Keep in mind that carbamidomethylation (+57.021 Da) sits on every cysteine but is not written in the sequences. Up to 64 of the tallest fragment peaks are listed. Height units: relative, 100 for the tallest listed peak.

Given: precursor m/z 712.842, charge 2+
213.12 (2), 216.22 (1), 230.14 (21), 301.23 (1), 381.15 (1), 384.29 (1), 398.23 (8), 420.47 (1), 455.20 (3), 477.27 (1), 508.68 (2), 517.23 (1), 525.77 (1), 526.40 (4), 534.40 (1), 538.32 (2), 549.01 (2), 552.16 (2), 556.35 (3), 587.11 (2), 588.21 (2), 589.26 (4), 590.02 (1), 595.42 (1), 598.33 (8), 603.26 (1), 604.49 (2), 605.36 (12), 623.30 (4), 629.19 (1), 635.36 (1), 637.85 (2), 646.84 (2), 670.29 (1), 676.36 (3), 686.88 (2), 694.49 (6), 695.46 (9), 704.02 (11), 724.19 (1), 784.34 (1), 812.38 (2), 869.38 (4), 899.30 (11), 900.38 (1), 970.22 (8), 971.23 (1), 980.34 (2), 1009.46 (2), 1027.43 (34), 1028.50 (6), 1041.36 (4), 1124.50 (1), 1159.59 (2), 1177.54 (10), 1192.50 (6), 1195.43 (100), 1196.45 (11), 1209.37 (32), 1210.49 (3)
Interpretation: SKPAATGGNDQPAPN
Confidence: 99%
Could also be: none close
Mods: none
Molecular formula: C58H93N19O23
Calculated mass: 1423.6692 Da
Share of listed intensity explained: 79%
Bonds covered: 8 of 14
Protein match: Spider silk-constituting element SpiCE-NMa2A1 (SpiCE-NMa2A1, A0A8X6UPN3)
Position in protein: 25-39
Species: Nephila pilipes
Ions assigned: 230.14 y2; 398.23 y4; 455.20 b5; 526.40 y5; 538.32 b6-H2O; 556.35 b6; 598.33 b13(2+); 623.30 y6-H2O; 646.84 b14(2+); 704.02 precursor-H2O(2+); 869.38 y9; 899.30 b10; 900.38 b10 13C; 970.22 y10; 971.23 y10 13C; 1027.43 b11; 1028.50 b11 13C; 1041.36 y11; 1177.54 b13-H2O; 1192.50 y13-NH3; 1195.43 b13; 1196.45 b13 13C; 1209.37 y13; 1210.49 y13 13C

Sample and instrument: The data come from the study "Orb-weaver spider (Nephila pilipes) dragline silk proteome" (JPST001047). Biological source: Nephila pilipes. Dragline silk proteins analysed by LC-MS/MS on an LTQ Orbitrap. Conditions of this sample: material: dragline silk. The proteins were cleaved with trypsin. Measured on LTQ Orbitrap. MS2 resolution: low (0.5 m/z tolerance).